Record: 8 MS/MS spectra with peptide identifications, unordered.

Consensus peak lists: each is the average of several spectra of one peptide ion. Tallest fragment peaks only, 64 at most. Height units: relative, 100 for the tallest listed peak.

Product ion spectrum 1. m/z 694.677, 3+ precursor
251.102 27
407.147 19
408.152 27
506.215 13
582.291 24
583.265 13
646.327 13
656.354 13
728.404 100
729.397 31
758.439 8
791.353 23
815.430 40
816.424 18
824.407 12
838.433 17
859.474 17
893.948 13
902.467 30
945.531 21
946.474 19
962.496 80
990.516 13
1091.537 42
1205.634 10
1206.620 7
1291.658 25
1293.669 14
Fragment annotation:
* 728.404 = y6
* 815.430 = y7
* 962.496 = y8
* 1091.537 = y9
* 1291.658 = y11
* 646.327 = y11++
* 838.433 = y15++
* 902.467 = y16++
* 407.147 = b3
* 506.215 = b4
* 791.353 = b7
* 893.948 = y16-NH3++
* 251.102 = a2
* 582.291 = int. PTFHV
* 729.397 = y6 isotope
* 816.424 = y7 isotope
Leading candidate: DYQVDAVSLEFSPTFHVK
Match confidence: fairly high
Elemental formula: C96H140N22O30

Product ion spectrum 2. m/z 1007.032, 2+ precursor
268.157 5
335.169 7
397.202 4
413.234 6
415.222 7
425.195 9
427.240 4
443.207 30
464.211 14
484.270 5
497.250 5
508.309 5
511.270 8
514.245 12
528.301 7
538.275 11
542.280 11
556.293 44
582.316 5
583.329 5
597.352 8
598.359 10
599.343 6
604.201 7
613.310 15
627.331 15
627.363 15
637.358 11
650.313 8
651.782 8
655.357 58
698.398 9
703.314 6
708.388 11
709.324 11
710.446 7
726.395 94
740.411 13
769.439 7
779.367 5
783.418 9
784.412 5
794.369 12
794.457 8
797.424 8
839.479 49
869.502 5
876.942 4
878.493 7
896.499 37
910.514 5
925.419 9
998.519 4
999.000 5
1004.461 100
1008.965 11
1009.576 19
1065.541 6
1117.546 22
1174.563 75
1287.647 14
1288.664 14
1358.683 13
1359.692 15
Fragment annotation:
* 335.169 = y3
* 464.211 = y4
* 650.313 = y6
* 1004.461 = y9
* 1117.546 = y10
* 1174.563 = y11
* 1287.647 = y12
* 1358.683 = y13
* 443.207 = b4
* 556.293 = b5
* 655.357 = b6
* 726.395 = b7
* 839.479 = b8
* 896.499 = b9
* 1009.576 = b10
* 425.195 = b4-H2O
* 538.275 = b5-H2O
* 708.388 = b7-H2O
* 878.493 = b9-H2O
* 528.301 = a5
* 627.363 = a6
* 698.398 = a7
* 397.202 = int. GLPE
* 413.234 = int. EIVA
* 1288.664 = y12 isotope
* 1359.692 = y13 isotope
Leading candidate: EALEIVALGLPEQSVEGMK
Match confidence: high
Elemental formula: C88H149N21O30S

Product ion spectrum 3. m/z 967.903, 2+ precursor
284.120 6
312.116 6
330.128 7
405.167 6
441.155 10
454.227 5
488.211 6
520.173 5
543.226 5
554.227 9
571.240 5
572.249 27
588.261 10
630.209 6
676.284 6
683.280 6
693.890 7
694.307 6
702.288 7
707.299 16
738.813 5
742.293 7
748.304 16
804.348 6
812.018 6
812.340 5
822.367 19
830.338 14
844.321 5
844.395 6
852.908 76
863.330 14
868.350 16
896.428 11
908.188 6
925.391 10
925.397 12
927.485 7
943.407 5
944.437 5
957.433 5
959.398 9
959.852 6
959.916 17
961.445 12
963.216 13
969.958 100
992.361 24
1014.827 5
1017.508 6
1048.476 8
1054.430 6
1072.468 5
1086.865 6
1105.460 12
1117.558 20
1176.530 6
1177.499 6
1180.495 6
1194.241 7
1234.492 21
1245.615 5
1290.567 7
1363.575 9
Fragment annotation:
* 405.167 = y3
* 748.304 = y6
* 863.330 = y7
* 992.361 = y8
* 1105.460 = y9
* 1234.492 = y10
* 1363.575 = y11
* 738.813 = y12++
* 330.128 = b3
* 572.249 = b5
* 830.338 = b7
* 943.407 = b8
* 1072.468 = b9
* 312.116 = b3-H2O
* 441.155 = b4-H2O
* 554.227 = b5-H2O
* 683.280 = b6-H2O
* 812.340 = b7-H2O
* 925.397 = b8-H2O
* 1054.430 = b9-H2O
* 959.398 = precursor-NH3++
Leading candidate: EAEELEELEDDLDDDR
Match confidence: high
Elemental formula: C77H119N19O39

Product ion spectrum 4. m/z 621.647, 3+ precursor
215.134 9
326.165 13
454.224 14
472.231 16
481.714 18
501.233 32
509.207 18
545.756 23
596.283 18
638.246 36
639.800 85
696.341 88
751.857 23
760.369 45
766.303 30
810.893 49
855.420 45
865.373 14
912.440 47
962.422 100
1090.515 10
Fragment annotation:
* 509.207 = y4
* 638.246 = y5
* 766.303 = y6
* 865.373 = y7
* 962.422 = y8
* 481.714 = y8++
* 1090.515 = y9
* 545.756 = y9++
* 596.283 = y10++
* 639.800 = y11++
* 696.341 = y12++
* 760.369 = y13++
* 810.893 = y14++
* 472.231 = b4
* 751.857 = y13-NH3++
* 326.165 = b3-H2O
* 454.224 = b4-H2O
* 215.134 = a2
Leading candidate: ELTQISTKPVQESSC(cam)R
Match confidence: high
Elemental formula: C76H131N23O29S

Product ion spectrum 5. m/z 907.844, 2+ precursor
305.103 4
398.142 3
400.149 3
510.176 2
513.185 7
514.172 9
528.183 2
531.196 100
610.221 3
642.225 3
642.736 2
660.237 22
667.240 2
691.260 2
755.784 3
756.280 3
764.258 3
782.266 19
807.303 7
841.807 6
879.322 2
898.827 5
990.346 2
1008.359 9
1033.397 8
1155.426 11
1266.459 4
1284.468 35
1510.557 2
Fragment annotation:
* 305.103 = y3
* 531.196 = y5
* 660.237 = y6
* 807.303 = y7
* 1033.397 = y9
* 398.142 = b3
* 610.221 = b5
* 667.240 = b6
* 782.266 = b7
* 879.322 = b8
* 1008.359 = b9
* 1155.426 = b10
* 1284.468 = b11
* 642.736 = b11++
* 691.260 = b12++
* 1510.557 = b13
* 755.784 = b13++
* 841.807 = b15++
* 513.185 = y5-H2O
* 514.172 = y5-NH3
* 642.225 = y6-H2O
* 764.258 = b7-H2O
* 990.346 = b9-H2O
* 1266.459 = b11-H2O
* 898.827 = precursor-H2O++
* 756.280 = b13++ isotope
Leading candidate: EMHPDGDPEFEPEGDN
Match confidence: high
Elemental formula: C75H103N19O32S

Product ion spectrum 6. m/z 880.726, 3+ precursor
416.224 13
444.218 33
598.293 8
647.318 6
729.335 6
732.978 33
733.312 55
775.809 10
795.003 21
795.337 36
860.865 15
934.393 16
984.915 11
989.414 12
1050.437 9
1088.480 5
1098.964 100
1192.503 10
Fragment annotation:
* 598.293 = y6
* 729.335 = y7
* 989.414 = y9
* 1088.480 = y10
* 775.809 = y14++
* 860.865 = y16++
* 934.393 = y17++
* 984.915 = y18++
* 1050.437 = y19++
* 1098.964 = y20++
* 795.003 = y21+++
* 444.218 = b4
* 416.224 = a4
* 647.318 = int. PMTFGL
* 795.337 = y21+++ isotope
Leading candidate: GSIWPMTFGLAC(cam)C(cam)AVEMMHAGASR
Match confidence: fairly high
Elemental formula: C112H174N32O32S5

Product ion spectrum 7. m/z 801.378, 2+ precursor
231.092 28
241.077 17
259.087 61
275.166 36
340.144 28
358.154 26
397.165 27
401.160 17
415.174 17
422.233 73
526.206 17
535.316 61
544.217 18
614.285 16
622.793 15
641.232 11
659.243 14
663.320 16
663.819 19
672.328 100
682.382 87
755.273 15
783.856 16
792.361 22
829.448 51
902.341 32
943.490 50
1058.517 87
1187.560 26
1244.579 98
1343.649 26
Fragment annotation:
* 275.166 = y3
* 422.233 = y4
* 535.316 = y5
* 682.382 = y6
* 829.448 = y7
* 943.490 = y8
* 1058.517 = y9
* 1187.560 = y10
* 1244.579 = y11
* 622.793 = y11++
* 1343.649 = y12
* 672.328 = y12++
* 259.087 = b2
* 358.154 = b3
* 415.174 = b4
* 544.217 = b5
* 659.243 = b6
* 614.285 = y11-NH3++
* 663.320 = y12-H2O++
* 663.819 = y12-NH3++
* 241.077 = b2-H2O
* 340.144 = b3-H2O
* 397.165 = b4-H2O
* 526.206 = b5-H2O
* 641.232 = b6-H2O
* 755.273 = b7-H2O
* 902.341 = b8-H2O
* 231.092 = a2
* 792.361 = precursor-H2O++
* 401.160 = int. VGED
Leading candidate: EEVGEDNFFLFGAK
Match confidence: high
Elemental formula: C74H104N16O24

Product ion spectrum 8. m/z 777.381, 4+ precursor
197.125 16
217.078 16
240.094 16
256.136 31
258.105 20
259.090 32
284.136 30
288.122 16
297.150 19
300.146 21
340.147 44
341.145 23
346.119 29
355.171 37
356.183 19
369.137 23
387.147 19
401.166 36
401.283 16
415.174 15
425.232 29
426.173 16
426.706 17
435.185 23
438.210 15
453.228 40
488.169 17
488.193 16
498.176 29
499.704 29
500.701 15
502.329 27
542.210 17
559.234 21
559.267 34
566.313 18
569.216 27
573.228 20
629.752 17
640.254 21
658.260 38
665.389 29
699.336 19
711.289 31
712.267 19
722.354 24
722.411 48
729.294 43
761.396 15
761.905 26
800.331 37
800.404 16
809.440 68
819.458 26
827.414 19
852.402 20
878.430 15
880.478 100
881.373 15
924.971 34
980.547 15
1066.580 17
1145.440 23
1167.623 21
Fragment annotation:
* 401.283 = y3
* 502.329 = y4
* 665.389 = y5
* 722.411 = y6
* 809.440 = y7
* 880.478 = y8
* 1066.580 = y10
* 1167.623 = y11
* 761.396 = y14++
* 924.971 = y17++
* 258.105 = b2
* 387.147 = b3
* 658.260 = b6
* 729.294 = b7
* 800.331 = b8
* 1145.440 = b11
* 240.094 = b2-H2O
* 369.137 = b3-H2O
* 498.176 = b4-H2O
* 569.216 = b5-H2O
* 640.254 = b6-H2O
* 711.289 = b7-H2O
* 712.267 = b7-NH3
* 197.125 = int. PV
* 217.078 = int. SE
* 256.136 = int. PW-CO
* 259.090 = int. EE
* 284.136 = int. PW
* 346.119 = int. SEE
* 355.171 = int. PWA
* 401.166 = int. EEAA
* 415.174 = int. MPW
* 761.905 = y14++ isotope
Leading candidate: EQEEAAAASEELPVMPWATSVASGYTLLR
Match confidence: high
Elemental formula: C136H212N34O47S

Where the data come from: organism=Zea mays. Dissociation method: CID.